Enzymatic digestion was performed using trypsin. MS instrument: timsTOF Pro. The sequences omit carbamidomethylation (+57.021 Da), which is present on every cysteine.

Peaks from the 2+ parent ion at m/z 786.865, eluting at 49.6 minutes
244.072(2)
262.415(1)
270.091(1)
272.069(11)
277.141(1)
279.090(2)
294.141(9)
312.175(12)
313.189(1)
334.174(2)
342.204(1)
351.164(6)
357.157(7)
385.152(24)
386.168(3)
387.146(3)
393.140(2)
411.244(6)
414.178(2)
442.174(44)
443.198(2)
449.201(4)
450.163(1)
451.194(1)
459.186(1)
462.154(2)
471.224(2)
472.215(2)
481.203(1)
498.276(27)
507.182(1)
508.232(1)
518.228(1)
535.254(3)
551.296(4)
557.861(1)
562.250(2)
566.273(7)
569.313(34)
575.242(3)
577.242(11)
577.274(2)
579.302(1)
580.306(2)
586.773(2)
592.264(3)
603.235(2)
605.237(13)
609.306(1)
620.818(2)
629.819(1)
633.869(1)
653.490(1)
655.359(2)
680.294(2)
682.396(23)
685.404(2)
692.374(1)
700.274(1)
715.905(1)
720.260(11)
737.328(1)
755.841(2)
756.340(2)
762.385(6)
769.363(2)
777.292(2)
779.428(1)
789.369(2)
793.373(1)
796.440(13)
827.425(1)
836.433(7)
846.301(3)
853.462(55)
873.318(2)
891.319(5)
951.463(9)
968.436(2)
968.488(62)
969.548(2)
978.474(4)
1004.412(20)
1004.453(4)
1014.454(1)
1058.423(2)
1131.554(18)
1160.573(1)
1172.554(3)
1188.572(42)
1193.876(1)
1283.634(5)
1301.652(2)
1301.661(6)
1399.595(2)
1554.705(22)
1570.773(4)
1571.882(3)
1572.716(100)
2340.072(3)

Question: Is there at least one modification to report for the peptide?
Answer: Reportable modification: yes; cyclisation to pyroglutamate on the N-terminus.

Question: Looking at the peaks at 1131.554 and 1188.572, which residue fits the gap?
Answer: The gap is 57.018, which matches glycine (G), residue mass 57.021.

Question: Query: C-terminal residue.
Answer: R, arginine.

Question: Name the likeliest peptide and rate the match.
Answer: (pyro)-QCLGYDGNLASVHR
ID confidence: 99%
Alternative assignments: nothing close

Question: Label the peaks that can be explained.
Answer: 1572.716 precursor, 968.488 y9, 853.462 y8, 442.174 b4, 1188.572 y11, 569.313 y5, 498.276 y4, 385.152 b3, 682.396 y6, 1004.412 b9, 1131.554 y10, 605.237 b5, 796.440 y7, 312.175 y2, 272.069 b2, 577.242 a5, 720.260 b6, 951.463 y9-NH3, 566.273 y10 2+, 836.433 y8-NH3, 357.157 a3, 411.244 y3, 1301.661 y12, 891.319 b8, 1283.634 y12-H2O, 449.201 LGYD internal, 777.292 b7, 244.072 a2, 393.140 GYDG internal, 873.318 b8-H2O, 334.174 LGY internal, 414.178 a4, 1058.423 b10-NH3, 450.163 YDGN internal

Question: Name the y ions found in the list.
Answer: y2, y3, y4, y5, y6, y7, y8, y9, y10, y11 and y12.

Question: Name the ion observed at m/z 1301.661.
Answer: m/z 1301.661 is assigned as y12, that is, the last 12 residues (LGYDGNLASVHR), charge 1+.

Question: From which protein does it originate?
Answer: C-type lectin domain-containing protein (A0A8C1NVU1, Cyprinus carpio), residues 77 to 90; the same sequence is also encoded elsewhere (other genes: 3).

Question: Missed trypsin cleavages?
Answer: Zero missed sites.